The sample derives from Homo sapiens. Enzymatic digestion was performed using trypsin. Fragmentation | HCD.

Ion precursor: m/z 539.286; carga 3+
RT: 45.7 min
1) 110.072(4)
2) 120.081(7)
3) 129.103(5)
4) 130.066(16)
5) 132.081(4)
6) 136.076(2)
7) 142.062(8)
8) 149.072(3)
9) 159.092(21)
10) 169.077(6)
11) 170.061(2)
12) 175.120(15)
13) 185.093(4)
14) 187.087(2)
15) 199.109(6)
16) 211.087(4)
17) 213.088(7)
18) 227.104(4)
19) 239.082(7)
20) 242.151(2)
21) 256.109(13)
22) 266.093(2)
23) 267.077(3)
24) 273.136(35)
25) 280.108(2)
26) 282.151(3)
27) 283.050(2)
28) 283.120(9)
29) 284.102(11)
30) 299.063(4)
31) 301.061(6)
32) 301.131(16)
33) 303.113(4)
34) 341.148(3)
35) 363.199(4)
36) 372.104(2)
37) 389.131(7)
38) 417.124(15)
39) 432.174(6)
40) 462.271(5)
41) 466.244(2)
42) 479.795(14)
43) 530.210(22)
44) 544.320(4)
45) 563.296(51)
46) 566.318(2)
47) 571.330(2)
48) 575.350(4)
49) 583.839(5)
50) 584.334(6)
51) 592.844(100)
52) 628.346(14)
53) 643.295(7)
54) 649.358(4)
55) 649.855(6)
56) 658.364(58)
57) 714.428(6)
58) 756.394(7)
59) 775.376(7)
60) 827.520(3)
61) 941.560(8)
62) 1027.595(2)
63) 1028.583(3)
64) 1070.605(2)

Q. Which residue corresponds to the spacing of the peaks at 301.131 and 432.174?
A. Peak-to-peak difference 131.043; matches methionine (M), residue mass 131.040.

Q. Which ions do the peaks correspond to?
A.
m/z 159.092: imm(W)
m/z 175.120: y1
m/z 199.109: internal PE-CO
m/z 227.104: internal PE
m/z 273.136: a2
m/z 283.120: b2-H2O
m/z 284.102: b2-NH3
m/z 301.131: b2
m/z 341.148: internal PEN
m/z 363.199: y3
m/z 432.174: b3
m/z 462.271: y4
m/z 479.795: y8++
m/z 544.320: y9++
m/z 575.350: y5
m/z 583.839: y10-H2O++
m/z 584.334: y10-NH3++
m/z 592.844: y10++
m/z 649.358: y11-H2O++
m/z 649.855: y11-NH3++
m/z 658.364: y11++
m/z 714.428: y6-NH3
m/z 827.520: y7-NH3
m/z 941.560: y8-NH3
m/z 1070.605: y9-NH3

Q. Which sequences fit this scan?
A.
#1 NWMPENIRLVTSR (0.99)

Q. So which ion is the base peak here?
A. The ion y10++ accounts for m/z 592.844: the last 10 residues (PENIRLVTSR), charge 2+.